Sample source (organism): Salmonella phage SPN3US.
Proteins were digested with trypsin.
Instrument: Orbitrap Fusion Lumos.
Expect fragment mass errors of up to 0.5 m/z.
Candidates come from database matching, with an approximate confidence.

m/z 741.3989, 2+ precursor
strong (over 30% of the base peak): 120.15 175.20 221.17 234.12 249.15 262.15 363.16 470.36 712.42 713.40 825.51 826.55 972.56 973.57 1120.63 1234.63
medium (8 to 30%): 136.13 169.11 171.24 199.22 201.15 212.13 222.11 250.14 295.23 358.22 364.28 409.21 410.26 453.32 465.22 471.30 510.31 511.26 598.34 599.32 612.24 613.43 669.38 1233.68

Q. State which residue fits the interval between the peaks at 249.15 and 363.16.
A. With a residue mass of 114.04, asparagine (N) matches the gap of 114.01.

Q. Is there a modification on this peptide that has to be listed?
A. Nope.

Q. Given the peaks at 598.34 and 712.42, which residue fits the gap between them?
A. Difference 114.08, in line with asparagine (N) (residue mass 114.04).

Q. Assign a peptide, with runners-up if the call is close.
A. TFNFFINQPVVR
How sure: 0.99

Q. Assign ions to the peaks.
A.
y1 +R	175.20
y4 +PVV	470.36
y5 +Q	598.34
y6 +N	712.42
y7 +I	825.51
y8 +F	972.56
y10 +NF	1233.68
b2 +TF	249.15
b3 +N	363.16
b4 +F	510.31
y4-NH3	453.32
a2	221.17
imm. F	120.15
y4 iso1	471.30

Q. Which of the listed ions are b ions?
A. b2, b3 and b4.

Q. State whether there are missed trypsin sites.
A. No missed sites.

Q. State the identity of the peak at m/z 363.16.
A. mz=363.16; ion=b3; description=the first 3 residues (TFN), charge 1+